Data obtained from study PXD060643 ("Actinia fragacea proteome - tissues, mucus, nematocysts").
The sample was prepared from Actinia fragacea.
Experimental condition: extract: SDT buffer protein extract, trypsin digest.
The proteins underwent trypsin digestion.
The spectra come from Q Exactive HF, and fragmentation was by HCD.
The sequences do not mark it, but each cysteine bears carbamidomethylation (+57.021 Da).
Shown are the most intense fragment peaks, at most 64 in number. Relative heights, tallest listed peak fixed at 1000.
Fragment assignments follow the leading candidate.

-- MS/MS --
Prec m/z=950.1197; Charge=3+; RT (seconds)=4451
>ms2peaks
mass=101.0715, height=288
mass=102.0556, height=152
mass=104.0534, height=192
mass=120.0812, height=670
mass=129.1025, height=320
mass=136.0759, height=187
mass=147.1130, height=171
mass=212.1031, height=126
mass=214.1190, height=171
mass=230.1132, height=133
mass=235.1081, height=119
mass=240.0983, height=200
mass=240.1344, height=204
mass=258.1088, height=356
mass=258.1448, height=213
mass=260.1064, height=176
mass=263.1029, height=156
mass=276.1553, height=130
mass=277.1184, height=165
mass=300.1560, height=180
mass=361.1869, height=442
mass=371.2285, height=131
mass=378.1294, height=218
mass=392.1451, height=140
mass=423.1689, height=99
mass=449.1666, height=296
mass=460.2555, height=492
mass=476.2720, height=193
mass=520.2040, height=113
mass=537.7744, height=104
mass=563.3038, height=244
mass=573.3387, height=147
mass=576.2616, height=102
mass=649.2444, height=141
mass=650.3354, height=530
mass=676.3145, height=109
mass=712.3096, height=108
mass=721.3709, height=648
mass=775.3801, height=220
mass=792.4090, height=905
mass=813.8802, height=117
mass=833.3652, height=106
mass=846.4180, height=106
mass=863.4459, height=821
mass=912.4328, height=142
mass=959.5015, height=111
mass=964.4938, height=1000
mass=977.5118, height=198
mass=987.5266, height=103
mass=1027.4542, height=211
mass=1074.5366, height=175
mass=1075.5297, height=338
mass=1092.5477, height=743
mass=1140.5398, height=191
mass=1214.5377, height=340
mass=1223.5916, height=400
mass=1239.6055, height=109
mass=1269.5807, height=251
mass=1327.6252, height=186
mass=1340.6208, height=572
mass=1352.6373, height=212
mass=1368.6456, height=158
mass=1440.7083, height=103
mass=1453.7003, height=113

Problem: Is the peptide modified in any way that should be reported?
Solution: None to report.

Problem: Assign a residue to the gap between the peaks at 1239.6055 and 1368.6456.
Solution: Difference 129.0401, in line with glutamate (E) (residue mass 129.0426).

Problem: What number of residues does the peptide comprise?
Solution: 25 residues in total.

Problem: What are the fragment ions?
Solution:
* 964.4938 = y10
* 792.4090 = y8
* 863.4459 = y9
* 1092.5477 = b9
* 120.0812 = immonium F
* 721.3709 = y7
* 650.3354 = y6
* 361.1869 = y7²⁺
* 1223.5916 = y12
* 258.1088 = EQ internal
* 129.1025 = y1-H2O
* 101.0715 = immonium Q
* 563.3038 = y5
* 775.3801 = b6-H2O
* 258.1448 = b2
* 1352.6373 = y13
* 240.1344 = b2-H2O
* 240.0983 = EQ-H2O internal
* 977.5118 = b8
* 476.2720 = y4
* 104.0534 = immonium M
* 136.0759 = immonium Y
* 300.1560 = ALD internal
* 260.1064 = MQ internal
* 1074.5366 = b9-H2O
* 214.1190 = AAA internal
* 147.1130 = y1
* 277.1184 = FE internal
* 1368.6456 = b11
* 263.1029 = DF internal
* 102.0556 = a1
* 392.1451 = DFE internal
* 230.1132 = QT internal
* 371.2285 = b3
* 276.1553 = y2
* 212.1031 = QT-H2O internal
* 235.1081 = DF-CO internal
* 520.2040 = DFEQ internal
* 959.5015 = b8-H2O
* 676.3145 = b5-H2O
* 1239.6055 = b10
* 846.4180 = b7-H2O
* 423.1689 = CYV internal

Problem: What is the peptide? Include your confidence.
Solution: EKLCYVALDFEQEMQTAAASSSLEK
How sure: 99%
Alternative assignments: none

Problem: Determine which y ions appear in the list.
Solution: y1, y2, y4, y5, y6, y7, y8, y9, y10, y12 and y13.